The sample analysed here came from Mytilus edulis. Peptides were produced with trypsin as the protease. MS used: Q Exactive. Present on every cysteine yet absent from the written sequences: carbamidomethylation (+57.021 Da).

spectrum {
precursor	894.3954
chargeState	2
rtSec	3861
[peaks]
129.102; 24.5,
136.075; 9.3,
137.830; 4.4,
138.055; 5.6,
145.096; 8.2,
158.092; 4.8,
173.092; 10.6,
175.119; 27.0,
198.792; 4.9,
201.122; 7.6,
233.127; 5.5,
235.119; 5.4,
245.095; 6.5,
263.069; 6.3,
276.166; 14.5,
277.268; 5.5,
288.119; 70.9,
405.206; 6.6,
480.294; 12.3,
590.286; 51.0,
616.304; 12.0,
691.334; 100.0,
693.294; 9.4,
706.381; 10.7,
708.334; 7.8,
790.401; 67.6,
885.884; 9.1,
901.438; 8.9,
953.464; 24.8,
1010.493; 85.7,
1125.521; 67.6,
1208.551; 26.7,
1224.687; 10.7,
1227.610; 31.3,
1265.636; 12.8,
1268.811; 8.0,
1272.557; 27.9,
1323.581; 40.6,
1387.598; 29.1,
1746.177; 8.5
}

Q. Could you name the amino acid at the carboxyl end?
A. R = arginine.

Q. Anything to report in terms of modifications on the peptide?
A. Yes - oxidation on M6.

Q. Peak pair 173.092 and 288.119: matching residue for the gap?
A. The residue mass of aspartate (D) is 115.027, which matches the gap of 115.027.

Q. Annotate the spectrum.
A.
| m/z | ion |
|---|---|
| 136.075 | immonium Y |
| 145.096 | a(2) |
| 158.092 | y(1)-17 |
| 173.092 | b(2) |
| 175.119 | y(1) |
| 201.122 | internal VT |
| 263.069 | internal DM[Oxidation] |
| 276.166 | y(2) |
| 288.119 | b(3) |
| 405.206 | y(3) |
| 590.286 | y(5) |
| 691.334 | y(6) |
| 790.401 | y(7) |
| 885.884 | prec-17(2+) |
| 953.464 | y(8) |
| 1010.493 | y(9) |
| 1125.521 | y(10) |
| 1208.551 | y(11)-64 |
| 1272.557 | y(11) |
| 1323.581 | y(12)-64 |
| 1387.598 | y(12) |

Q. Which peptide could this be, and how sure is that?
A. TADLDM[Oxidation]DGYVTGQETR, probability 99%

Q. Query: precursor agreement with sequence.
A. That is an error of +4.6 ppm, since the calculated m/z is 894.3913.